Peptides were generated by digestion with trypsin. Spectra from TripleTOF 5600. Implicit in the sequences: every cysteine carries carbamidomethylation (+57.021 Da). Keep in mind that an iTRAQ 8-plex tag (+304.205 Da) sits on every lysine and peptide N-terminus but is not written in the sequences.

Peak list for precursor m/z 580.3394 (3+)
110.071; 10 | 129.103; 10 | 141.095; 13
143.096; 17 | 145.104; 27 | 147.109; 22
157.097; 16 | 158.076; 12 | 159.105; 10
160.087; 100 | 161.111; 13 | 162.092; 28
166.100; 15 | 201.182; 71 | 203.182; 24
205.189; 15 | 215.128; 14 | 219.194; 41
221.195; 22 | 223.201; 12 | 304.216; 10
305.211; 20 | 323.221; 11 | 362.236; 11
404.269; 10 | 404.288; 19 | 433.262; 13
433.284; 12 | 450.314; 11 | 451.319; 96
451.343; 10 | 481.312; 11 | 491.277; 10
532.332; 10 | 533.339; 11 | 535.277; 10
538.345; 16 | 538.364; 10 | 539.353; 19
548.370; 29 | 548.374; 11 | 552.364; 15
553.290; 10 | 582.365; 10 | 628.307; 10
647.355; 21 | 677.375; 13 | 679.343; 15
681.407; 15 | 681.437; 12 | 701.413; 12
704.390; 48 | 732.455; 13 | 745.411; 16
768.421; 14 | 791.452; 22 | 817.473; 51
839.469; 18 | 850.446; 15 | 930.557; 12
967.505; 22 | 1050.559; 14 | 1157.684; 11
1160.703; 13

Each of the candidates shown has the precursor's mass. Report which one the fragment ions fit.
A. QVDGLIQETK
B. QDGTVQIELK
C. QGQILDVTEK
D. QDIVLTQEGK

Answer: A

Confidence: confident, 99%
Fragment ions:
cleaved tag	305.211
y1	451.319
b2	532.332
y2	552.364
b3	647.355
y3	681.407
b4	704.390
y4-H2O	791.452
b5	817.473
b6	930.557